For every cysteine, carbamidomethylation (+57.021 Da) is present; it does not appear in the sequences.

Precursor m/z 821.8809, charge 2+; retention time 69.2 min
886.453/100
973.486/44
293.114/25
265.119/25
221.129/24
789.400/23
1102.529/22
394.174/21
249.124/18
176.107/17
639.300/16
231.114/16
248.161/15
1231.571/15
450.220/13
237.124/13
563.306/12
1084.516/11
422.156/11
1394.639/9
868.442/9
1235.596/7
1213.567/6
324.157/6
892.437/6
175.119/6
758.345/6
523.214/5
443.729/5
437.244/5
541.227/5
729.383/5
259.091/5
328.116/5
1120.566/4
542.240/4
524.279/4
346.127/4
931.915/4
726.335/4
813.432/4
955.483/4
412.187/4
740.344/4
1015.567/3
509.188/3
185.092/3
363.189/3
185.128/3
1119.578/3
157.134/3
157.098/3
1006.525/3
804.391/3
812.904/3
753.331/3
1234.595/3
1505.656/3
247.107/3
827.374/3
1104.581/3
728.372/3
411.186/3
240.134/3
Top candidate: FTYEESPPELSDTK, probability 0.99
Calculated monoisotopic mass: 1641.7410 Da
From protein: Aminopeptidase (101745887, I3VR83)
Position in protein: 243-256
Matched peaks:
886.453/100 <y8>
973.486/44 <y9>
293.114/25 <internal YE>
265.119/25 <internal TY>
221.129/24 <a2>
789.400/23 <y7>
1102.529/22 <y10>
394.174/21 <b3-H2O>
249.124/18 <b2>
176.107/17 <none>
639.300/16 <internal PPELSD>
231.114/16 <b2-H2O>
248.161/15 <y2>
1231.571/15 <y11>
450.220/13 <y4>
237.124/13 <internal TY-CO>
563.306/12 <y5>
1084.516/11 <y10-H2O>
422.156/11 <internal YEE>
1394.639/9 <y12>
868.442/9 <y8-H2O>
1235.596/7 <none>
1213.567/6 <y11-H2O>
324.157/6 <internal PPE>
892.437/6 <none>
175.119/6 <none>
758.345/6 <none>
523.214/5 <b4-H2O>
443.729/5 <y8^2>
437.244/5 <none>
541.227/5 <b4>
729.383/5 <none>
259.091/5 <internal EE>
328.116/5 <internal EES-H2O>
1120.566/4 <none>
542.240/4 <none>
524.279/4 <none>
346.127/4 <internal EES>
931.915/4 <none>
726.335/4 <none>
813.432/4 <none>
955.483/4 <y9-H2O>
412.187/4 <b3>
740.344/4 <none>
1015.567/3 <none>
509.188/3 <internal YEES>
185.092/3 <internal SP>
363.189/3 <y3>
185.128/3 <none>
1119.578/3 <none>
157.134/3 <none>
157.098/3 <internal SP-CO>
1006.525/3 <none>
804.391/3 <none>
812.904/3 <none>
753.331/3 <none>
1234.595/3 <none>
1505.656/3 <none>
247.107/3 <internal TY-H2O>
827.374/3 <none>
1104.581/3 <none>
728.372/3 <none>
411.186/3 <internal ESPP>
240.134/3 <none>

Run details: Organism(s): Bombyx mori. The digestion used trypsin. Acquired on Orbitrap Exploris 480 with HCD.